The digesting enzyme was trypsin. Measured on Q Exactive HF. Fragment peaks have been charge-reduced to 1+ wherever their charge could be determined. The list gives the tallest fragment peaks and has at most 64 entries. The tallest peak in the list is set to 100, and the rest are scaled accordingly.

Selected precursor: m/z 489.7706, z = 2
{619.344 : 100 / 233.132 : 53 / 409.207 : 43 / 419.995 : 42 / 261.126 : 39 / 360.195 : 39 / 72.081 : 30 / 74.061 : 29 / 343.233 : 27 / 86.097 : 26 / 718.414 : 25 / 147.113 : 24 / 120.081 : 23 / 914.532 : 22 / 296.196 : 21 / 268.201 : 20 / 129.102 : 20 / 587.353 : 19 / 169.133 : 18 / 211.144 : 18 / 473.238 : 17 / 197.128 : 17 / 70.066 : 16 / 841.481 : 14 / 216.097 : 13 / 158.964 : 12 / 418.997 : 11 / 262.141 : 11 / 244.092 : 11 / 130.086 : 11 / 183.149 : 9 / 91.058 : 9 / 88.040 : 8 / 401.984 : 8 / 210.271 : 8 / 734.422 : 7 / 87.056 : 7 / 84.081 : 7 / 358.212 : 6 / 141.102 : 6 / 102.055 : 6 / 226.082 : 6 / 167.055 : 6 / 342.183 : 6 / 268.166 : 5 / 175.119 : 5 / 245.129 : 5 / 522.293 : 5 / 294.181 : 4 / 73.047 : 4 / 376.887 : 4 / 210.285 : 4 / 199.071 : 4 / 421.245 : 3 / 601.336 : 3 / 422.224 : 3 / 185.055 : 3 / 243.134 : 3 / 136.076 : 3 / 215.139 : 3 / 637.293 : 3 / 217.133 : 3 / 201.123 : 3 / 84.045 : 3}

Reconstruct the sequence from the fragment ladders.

From precursor m/z 489.7706 and charge 2+, the neutral mass comes to 977.527 Da.

Start at 19.018 (water plus a proton) and follow the y series from the C-terminus:
y1 147.113: +128.095 = K
y2 262.141: +115.028 = D
y3 409.207: +147.066 = F
y4 522.293: +113.086 = L/I
y5 619.344: +97.051 = P
y6 718.414: +99.070 = V
Remainder from the last y ion to MH+: 260.12 = a gap (could be L/I + M(+15.99), or P + Y, in either order)

b series read N-terminus first; origin at a proton (1.007):
b2 261.126: +260.119 = a gap (could be L/I + M(+15.99), or P + Y, in either order)
b3 360.195: +99.069 = V

So far the sequence reads [260.119 Da]VPLFDK, with masses in place of the unread parts. Any L could be I.

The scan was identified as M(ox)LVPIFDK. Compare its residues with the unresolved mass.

The gap of 260.119 is M(ox)L, calculated 260.119.
Its calculated mass is 977.526 Da, and the precursor gives 977.527.

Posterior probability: 99%
Peak annotations:
y1	147.11
y2	262.14
y3	409.21
y4	522.29
y5	619.34
y6	718.41
b2	261.13
b3	360.20
y1-H2O	129.10
y1-NH3	130.09
y5-H2O	601.34
b2-CH4SO	197.13
b3-CH4SO	296.20
b3-H2O	342.18
a2	233.13
int. PI-CO	183.15
int. PI	211.14
int. PIF	358.21
int. PIFD	473.24
immonium P	70.07
immonium V	72.08
immonium K-NH3	84.08
immonium L/I	86.10
immonium D	88.04
immonium F	120.08